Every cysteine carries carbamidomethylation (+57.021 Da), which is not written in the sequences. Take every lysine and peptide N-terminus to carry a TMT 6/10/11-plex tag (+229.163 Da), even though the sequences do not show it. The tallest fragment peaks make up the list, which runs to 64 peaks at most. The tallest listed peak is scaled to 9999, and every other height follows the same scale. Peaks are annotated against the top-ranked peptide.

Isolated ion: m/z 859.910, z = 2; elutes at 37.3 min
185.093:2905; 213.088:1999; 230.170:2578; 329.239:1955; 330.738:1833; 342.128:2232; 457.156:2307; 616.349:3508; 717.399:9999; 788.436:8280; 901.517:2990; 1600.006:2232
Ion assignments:
  329.24 b1
  616.35 b4
  717.40 b5
  788.44 b6
  901.52 b7
  185.09 PD-CO internal
  213.09 PD internal
  342.13 PDE internal
  457.16 PDED internal
  230.17 cleaved tag
Hits:
* VASETALPDEDDDL [0.90]
Modified residues: only the fixed ones; Elemental formula: C69[13C]4H116N15[15N]O31; Monoisotopic mass: 1717.8097 Da

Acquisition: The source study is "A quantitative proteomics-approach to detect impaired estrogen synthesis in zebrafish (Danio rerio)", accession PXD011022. Species of origin: Danio rerio. Conditions of this sample: material: testis; time: 21 days exposure. Enzyme used for proteolysis: trypsin. Acquisition instrument: Q Exactive.